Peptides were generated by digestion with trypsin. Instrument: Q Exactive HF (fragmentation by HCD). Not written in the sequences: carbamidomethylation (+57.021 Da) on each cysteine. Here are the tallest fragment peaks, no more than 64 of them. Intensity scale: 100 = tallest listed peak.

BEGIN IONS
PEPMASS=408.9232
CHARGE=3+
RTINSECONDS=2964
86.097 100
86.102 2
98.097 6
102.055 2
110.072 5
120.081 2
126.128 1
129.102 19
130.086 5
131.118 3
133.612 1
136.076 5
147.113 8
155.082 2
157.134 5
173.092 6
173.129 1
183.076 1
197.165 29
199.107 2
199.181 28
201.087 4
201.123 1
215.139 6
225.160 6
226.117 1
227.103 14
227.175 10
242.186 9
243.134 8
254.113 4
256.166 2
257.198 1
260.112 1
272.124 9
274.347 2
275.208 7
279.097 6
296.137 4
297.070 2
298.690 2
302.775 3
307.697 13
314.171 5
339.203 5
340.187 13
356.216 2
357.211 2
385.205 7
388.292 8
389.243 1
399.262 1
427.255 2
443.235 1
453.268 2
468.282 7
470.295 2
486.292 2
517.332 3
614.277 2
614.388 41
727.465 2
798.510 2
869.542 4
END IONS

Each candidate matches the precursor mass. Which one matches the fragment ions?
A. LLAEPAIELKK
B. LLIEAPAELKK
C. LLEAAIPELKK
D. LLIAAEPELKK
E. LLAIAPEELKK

Answer: C, LLEAAIPELKK. Matched b and y fragment ions: 7 for A, 5 for B, 12 for C, 7 for D and 5 for E.

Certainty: firm, 99%
Assigned peaks:
86.097: imm L/I
102.055: imm E
129.102: y1-18
130.086: y1-17
147.113: y1
173.092: EA-28 internal
183.076: EA-18 internal
199.107: PE-28 internal
199.181: a2
201.087: EA internal
215.139: LE-28 internal
227.103: PE internal
227.175: b2
242.186: LK internal
243.134: LE internal
254.113: EAA-18 internal
256.166: AAI internal
257.198: y2-18
272.124: EAA internal
275.208: y2
298.690: y5-18^2
307.697: y5^2
314.171: LEA internal
340.187: IPE internal
356.216: b3
385.205: LEAA internal
388.292: y3
399.262: a4
427.255: b4
453.268: IPEL internal
468.282: PELK internal
517.332: y4
614.388: y5
727.465: y6
798.510: y7
869.542: y8